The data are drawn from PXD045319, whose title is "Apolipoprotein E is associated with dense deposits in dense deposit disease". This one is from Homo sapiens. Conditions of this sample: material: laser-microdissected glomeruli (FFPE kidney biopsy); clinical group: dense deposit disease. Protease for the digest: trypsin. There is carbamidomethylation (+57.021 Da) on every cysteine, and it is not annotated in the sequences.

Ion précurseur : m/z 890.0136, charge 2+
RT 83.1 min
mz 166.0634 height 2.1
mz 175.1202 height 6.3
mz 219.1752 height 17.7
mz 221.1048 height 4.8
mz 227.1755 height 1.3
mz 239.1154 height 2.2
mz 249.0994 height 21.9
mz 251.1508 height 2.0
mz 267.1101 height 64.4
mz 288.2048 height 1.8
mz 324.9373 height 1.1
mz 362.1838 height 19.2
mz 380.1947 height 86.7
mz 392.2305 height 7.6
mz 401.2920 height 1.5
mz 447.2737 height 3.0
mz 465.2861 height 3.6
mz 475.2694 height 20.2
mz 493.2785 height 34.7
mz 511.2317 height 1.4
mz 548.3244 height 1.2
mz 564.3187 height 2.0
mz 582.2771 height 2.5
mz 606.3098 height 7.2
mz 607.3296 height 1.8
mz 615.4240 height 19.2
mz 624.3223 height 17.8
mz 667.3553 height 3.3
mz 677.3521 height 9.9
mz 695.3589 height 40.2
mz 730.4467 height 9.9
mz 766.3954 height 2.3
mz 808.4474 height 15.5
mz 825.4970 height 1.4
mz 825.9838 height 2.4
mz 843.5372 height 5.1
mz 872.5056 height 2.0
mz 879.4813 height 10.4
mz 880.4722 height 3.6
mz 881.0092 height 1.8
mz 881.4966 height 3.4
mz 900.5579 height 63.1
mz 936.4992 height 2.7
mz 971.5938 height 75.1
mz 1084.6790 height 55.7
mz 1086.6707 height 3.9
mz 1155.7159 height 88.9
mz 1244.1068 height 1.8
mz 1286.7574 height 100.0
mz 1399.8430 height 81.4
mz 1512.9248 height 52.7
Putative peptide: EHLLMALAGIDTLLIR [confident]
PTMs: none; Molecular formula: C80H139N21O22S; Calculated monoisotopic mass: 1778.0124 Da; Precursor mass error: +0.1 ppm; Intensity explained: 93%; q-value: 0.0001; Species: Homo sapiens; Neutral mass: 1778.013 Da; Order not fixed by the main ion series: T12-L13
Marked peaks: y1 at 175.1202 | internal-LL at 227.1755 | a2 at 239.1154 | b2-H2O at 249.0994 | internal-HL at 251.1508 | b2 at 267.1101 | y2 at 288.2048 | b3-H2O at 362.1838 | b3 at 380.1947 | y3 at 401.2920 | a4 at 465.2861 | b4-H2O at 475.2694 | b4 at 493.2785 | b5-H2O at 606.3098 | y5 at 615.4240 | b5 at 624.3223 | b6-H2O at 677.3521 | b6 at 695.3589 | y6 at 730.4467 | b7 at 808.4474 | y15²⁺ at 825.4970 | y7 at 843.5372 | b8 at 879.4813 | precursor-H2O²⁺ at 881.0092 | y8 at 900.5579 | b9 at 936.4992 | y9 at 971.5938 | y10 at 1084.6790 | y11 at 1155.7159 | y12 at 1286.7574 | y13 at 1399.8430 | y14 at 1512.9248